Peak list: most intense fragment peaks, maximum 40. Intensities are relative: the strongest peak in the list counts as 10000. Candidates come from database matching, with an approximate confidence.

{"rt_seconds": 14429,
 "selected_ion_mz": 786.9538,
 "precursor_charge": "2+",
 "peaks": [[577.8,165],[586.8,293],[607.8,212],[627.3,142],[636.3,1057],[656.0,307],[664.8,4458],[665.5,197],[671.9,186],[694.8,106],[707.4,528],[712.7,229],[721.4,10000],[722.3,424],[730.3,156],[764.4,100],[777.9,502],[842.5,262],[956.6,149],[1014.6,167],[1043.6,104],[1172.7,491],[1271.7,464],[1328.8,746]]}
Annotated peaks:
precursor-H2O++: 777.9
b6: 842.5
b7: 956.6
b8: 1043.6
b9: 1172.7
b10: 1271.7
b11: 1328.8
Call: [TMT6plex]-ILADSINSEVGIL
Match confidence: 90%
Could also be: none
Formula: C67[13C]4H122N15[15N]O23; Precursor mass error: -2.7 ppm; Share of listed intensity explained: 13%; Bond coverage: 6 of 12; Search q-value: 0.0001; Protein: Phenylalanine-4-hydroxylase (Pah, P04176); Residues: 432-444; Taxon: Rattus norvegicus; Order taken from the database: I1-I6

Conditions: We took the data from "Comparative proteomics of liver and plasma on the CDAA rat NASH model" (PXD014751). Origin (species): Rattus norvegicus. Conditions of this sample: strain: Han Wistar (RjHan:WI); time: 12 weeks on diet; diet: CDAA and CSAA animals mixed in one TMT plex. Digested with trypsin. Spectra were recorded on Orbitrap Fusion Lumos using CID fragmentation. Fragments were measured at unit resolution, so match them within 0.5 m/z.